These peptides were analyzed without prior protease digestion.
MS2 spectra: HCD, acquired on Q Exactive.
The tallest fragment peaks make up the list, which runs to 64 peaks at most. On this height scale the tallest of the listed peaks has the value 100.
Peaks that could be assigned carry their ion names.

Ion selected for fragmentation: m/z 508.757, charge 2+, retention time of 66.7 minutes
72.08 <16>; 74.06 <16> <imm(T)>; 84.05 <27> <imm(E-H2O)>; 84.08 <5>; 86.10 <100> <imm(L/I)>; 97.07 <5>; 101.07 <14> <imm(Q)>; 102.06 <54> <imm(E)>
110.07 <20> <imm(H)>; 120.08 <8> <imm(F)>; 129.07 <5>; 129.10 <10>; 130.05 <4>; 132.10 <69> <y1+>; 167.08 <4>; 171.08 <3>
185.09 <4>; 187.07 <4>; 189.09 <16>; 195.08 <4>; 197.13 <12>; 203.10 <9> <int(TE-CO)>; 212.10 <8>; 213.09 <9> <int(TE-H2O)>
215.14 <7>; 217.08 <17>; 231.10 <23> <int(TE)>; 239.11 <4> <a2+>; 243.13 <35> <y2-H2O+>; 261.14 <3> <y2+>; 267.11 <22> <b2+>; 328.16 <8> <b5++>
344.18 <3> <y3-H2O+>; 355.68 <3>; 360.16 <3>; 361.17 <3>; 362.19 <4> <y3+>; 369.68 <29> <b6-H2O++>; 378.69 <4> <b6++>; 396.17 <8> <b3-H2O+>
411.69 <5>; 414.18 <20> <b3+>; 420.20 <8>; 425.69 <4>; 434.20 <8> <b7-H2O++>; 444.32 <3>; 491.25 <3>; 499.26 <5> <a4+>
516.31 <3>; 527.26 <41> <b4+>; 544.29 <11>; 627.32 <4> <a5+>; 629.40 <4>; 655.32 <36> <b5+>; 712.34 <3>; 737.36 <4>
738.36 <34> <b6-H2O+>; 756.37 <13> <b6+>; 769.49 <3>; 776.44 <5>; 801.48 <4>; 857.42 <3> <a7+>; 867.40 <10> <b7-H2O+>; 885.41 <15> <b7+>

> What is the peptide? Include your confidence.
HEFLQTEI - 98%

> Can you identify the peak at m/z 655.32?
That's b5+ at m/z 655.32, in other words the first 5 residues (HEFLQ), charge 1+.

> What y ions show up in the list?
y1, y2 and y3.

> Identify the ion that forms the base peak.
m/z 86.10 is labelled imm(L/I), which refers to the immonium ion of leucine or isoleucine.

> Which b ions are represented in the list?
b2, b3, b4, b5, b6 and b7.